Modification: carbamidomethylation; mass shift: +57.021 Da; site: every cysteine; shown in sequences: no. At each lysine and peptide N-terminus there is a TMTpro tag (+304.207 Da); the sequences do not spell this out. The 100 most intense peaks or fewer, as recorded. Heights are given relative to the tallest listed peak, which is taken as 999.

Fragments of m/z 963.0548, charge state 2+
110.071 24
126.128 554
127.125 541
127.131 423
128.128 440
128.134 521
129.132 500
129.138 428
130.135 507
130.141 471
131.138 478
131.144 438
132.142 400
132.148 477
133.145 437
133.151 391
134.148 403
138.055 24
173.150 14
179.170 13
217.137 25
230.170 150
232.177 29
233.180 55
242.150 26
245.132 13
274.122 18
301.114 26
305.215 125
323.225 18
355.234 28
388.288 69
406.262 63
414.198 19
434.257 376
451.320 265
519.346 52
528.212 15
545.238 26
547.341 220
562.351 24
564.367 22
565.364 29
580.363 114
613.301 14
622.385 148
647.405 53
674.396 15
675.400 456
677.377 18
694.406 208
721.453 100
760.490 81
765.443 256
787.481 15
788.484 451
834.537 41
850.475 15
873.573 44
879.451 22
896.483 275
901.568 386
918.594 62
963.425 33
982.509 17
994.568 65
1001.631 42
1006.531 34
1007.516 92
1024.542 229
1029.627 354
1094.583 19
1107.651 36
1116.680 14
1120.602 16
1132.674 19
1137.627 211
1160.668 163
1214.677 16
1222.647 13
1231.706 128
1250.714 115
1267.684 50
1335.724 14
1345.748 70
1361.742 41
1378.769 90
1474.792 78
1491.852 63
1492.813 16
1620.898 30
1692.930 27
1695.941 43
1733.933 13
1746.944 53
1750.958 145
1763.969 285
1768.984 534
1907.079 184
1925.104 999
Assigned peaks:
ion	m/z
reporter	126.13
reporter	127.13
reporter	127.13
reporter	128.13
reporter	128.13
reporter	129.13
reporter	129.14
reporter	130.14
reporter	130.14
reporter	131.14
reporter	131.14
reporter	132.14
reporter	132.15
reporter	133.15
reporter	133.15
reporter	134.15
int. IQ	242.15
cleaved tag	305.22
int. IQL	355.23
a1	406.26
b1	434.26
y1	451.32
a2	519.35
b2	547.34
y2-H2O	562.35
y2	580.36
a3	647.41
b3	675.40
y3-NH3	677.38
y3	694.41
a4	760.49
y4	765.44
b4	788.48
a5	873.57
y5-NH3	879.45
y5	896.48
b5	901.57
a6	1001.63
y6-H2O	1006.53
y6-NH3	1007.52
y6	1024.54
b6	1029.63
y7-NH3	1120.60
a7	1132.67
y7	1137.63
b7	1160.67
b8-NH3	1214.68
b8	1231.71
y8	1250.71
b9	1345.75
y9-NH3	1361.74
y9	1378.77
b10	1474.79
y10	1491.85
p	1925.10
Candidate: EIQLLQMANEK (99%)
Modified residues: only the fixed ones; Monoisotopic mass: 1924.0949 Da; Error: +0.1 ppm; Share of listed intensity explained: 84%; Bonds covered: 10 of 10; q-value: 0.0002; Source protein: TBC1 domain family member 24 (Tbc1d24, A0A0G2K5B0); Precursor neutral mass: 1924.095 Da

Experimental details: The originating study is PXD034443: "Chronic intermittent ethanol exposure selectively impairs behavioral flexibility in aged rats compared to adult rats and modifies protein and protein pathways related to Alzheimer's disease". The sample under study is from Rattus norvegicus. The sample: material: hippocampus; time: young adult (8 weeks old at start); tmt mix: ethanol gavage and water gavage rats; fraction: 6. Protease used: trypsin. Acquisition was done on Q Exactive HF.